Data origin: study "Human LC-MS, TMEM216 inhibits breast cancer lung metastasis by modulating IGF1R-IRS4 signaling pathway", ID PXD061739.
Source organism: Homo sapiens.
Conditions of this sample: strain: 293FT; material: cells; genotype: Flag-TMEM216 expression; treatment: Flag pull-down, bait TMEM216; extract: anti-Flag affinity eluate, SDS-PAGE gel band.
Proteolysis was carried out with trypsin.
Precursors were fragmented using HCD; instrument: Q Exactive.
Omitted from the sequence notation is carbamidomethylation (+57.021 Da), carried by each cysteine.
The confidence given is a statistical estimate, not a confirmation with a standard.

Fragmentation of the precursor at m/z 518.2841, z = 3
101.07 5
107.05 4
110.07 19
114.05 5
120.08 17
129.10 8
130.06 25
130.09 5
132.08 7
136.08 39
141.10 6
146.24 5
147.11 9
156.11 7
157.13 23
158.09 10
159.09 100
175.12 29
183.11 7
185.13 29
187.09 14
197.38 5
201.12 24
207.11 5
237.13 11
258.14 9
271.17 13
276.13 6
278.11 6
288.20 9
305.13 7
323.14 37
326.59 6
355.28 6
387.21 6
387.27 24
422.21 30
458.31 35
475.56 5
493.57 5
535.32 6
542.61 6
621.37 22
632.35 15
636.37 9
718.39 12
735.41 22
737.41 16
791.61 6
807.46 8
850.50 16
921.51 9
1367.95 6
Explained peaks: 110.07 = imm(H); 136.08 = imm(Y); 158.09 = a_2+; 159.09 = imm(W); 175.12 = y_1+; 237.13 = internal HV; 271.17 = y_2-NH3+; 278.11 = internal NY; 288.20 = y_2+; 305.13 = b_3-H2O+; 323.14 = b_3+; 387.27 = y_3+; 422.21 = b_4+; 458.31 = y_4+; 621.37 = y_5+; 632.35 = b_6+; 718.39 = y_6-NH3+; 735.41 = y_6+
Call: NAHVPLWNYAVLR
Match probability: 99%
Modified residues: none | Elemental formula: C73H109N21O17 | Calculated mass: 1551.8310 Da | Precursor mass error: -0.4 ppm | Source protein: Vitamin K-dependent gamma-carboxylase (GGCX, P38435) | Residues: 192-204 | Observed mass: 1551.830 Da